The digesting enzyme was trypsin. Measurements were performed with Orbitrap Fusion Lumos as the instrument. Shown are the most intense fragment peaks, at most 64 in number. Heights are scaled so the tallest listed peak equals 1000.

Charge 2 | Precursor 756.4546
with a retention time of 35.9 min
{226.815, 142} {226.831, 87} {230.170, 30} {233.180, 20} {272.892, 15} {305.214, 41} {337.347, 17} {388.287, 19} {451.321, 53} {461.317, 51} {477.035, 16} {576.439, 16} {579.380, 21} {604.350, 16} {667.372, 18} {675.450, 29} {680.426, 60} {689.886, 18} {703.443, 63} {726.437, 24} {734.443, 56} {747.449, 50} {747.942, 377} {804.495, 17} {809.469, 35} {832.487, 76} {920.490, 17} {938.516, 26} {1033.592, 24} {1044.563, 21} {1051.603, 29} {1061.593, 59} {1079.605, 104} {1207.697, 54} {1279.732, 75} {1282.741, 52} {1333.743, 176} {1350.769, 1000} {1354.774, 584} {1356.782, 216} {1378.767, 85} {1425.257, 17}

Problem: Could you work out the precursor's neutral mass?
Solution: Computed: 1510.895 Da. Method: (m/z − 1.00728) × 2.

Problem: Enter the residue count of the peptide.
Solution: Peptide length = 7 residues.

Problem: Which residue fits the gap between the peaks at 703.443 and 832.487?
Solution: For a gap of 129.044, the match is glutamate (E), with residue mass 129.043.

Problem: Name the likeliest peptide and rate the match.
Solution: [+304.2071]-RIEETQK[+304.2071]
Match confidence: 99%

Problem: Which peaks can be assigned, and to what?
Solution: 305.214 = intact tag, 451.321 = y1, 461.317 = b1, 579.380 = y2, 675.450 = a3, 680.426 = y3, 703.443 = b3, 747.449 = p-H2O²⁺, 747.942 = p-NH3²⁺, 804.495 = a4, 809.469 = y4, 832.487 = b4, 938.516 = y5, 1033.592 = y6-H2O, 1044.563 = b6-NH3, 1051.603 = y6, 1061.593 = b6

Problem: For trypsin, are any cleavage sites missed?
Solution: Uncut after R1; total 1.

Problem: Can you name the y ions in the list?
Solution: y1, y2, y3, y4, y5 and y6.

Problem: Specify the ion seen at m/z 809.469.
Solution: Identity of m/z 809.469: y4 - the last 4 residues (ETQK), charge 1+.